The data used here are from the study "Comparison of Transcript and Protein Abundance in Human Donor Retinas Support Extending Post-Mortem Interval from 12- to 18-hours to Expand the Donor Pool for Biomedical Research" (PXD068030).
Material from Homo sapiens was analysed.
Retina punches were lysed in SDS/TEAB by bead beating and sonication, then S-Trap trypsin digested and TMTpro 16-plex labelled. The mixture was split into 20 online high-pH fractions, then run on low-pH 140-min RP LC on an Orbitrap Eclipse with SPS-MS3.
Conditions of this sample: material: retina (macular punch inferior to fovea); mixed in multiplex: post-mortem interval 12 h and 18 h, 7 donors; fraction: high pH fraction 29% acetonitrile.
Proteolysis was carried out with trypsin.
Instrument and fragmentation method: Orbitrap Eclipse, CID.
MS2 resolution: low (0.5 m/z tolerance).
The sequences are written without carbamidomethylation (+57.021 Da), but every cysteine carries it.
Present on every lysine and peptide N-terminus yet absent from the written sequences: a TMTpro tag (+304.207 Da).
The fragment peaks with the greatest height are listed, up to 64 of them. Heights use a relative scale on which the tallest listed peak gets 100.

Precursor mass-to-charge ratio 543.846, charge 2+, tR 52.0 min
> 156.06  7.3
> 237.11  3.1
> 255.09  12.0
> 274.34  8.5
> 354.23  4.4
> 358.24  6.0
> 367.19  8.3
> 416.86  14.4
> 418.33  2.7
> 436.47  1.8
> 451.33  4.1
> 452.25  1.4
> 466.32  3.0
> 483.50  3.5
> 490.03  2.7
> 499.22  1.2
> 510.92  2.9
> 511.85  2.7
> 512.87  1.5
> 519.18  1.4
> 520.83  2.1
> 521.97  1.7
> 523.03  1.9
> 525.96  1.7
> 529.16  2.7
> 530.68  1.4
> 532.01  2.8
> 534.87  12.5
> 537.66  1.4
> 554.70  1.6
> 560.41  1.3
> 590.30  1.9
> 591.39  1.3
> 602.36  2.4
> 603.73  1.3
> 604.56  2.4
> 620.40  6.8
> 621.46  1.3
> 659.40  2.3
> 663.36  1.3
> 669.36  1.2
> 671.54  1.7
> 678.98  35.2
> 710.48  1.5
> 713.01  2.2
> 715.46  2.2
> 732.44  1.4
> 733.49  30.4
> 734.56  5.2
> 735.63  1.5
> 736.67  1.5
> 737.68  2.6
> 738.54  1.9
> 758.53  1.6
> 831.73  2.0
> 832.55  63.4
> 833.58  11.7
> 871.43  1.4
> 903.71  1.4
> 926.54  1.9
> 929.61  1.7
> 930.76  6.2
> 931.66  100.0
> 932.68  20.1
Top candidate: ITTIVVH 99%
Modifications: only the fixed ones | Elemental formula: C44[13C]7H88N10[15N]2O13 | Cleavages seen: 5 of 6 | From protein: Phosducin (PDC, P20941) | Organism: Homo sapiens | Residues the ladder does not order: none
Ion assignments:
> 156.06  7.3 (y1+)
> 237.11  3.1 (y2-H2O+)
> 255.09  12.0 (y2+)
> 274.34  8.5 (unassigned)
> 354.23  4.4 (y3+)
> 358.24  6.0 (unassigned)
> 367.19  8.3 (unassigned)
> 416.86  14.4 (unassigned)
> 418.33  2.7 (b1+)
> 436.47  1.8 (unassigned)
> 451.33  4.1 (unassigned)
> 452.25  1.4 (unassigned)
> 466.32  3.0 (unassigned)
> 483.50  3.5 (unassigned)
> 490.03  2.7 (unassigned)
> 499.22  1.2 (unassigned)
> 510.92  2.9 (unassigned)
> 511.85  2.7 (unassigned)
> 512.87  1.5 (unassigned)
> 519.18  1.4 (unassigned)
> 520.83  2.1 (unassigned)
> 521.97  1.7 (unassigned)
> 523.03  1.9 (unassigned)
> 525.96  1.7 (unassigned)
> 529.16  2.7 (unassigned)
> 530.68  1.4 (unassigned)
> 532.01  2.8 (unassigned)
> 534.87  12.5 (p-H2O++)
> 537.66  1.4 (unassigned)
> 554.70  1.6 (unassigned)
> 560.41  1.3 (unassigned)
> 590.30  1.9 (unassigned)
> 591.39  1.3 (unassigned)
> 602.36  2.4 (b3-H2O+)
> 603.73  1.3 (unassigned)
> 604.56  2.4 (unassigned)
> 620.40  6.8 (b3+)
> 621.46  1.3 (b3+ 13C)
> 659.40  2.3 (unassigned)
> 663.36  1.3 (unassigned)
> 669.36  1.2 (unassigned)
> 671.54  1.7 (unassigned)
> 678.98  35.2 (unassigned)
> 710.48  1.5 (unassigned)
> 713.01  2.2 (unassigned)
> 715.46  2.2 (b4-H2O+)
> 732.44  1.4 (unassigned)
> 733.49  30.4 (b4+)
> 734.56  5.2 (b4+ 13C)
> 735.63  1.5 (unassigned)
> 736.67  1.5 (unassigned)
> 737.68  2.6 (unassigned)
> 738.54  1.9 (unassigned)
> 758.53  1.6 (unassigned)
> 831.73  2.0 (unassigned)
> 832.55  63.4 (b5+)
> 833.58  11.7 (b5+ 13C)
> 871.43  1.4 (unassigned)
> 903.71  1.4 (unassigned)
> 926.54  1.9 (unassigned)
> 929.61  1.7 (unassigned)
> 930.76  6.2 (unassigned)
> 931.66  100.0 (b6+)
> 932.68  20.1 (b6+ 13C)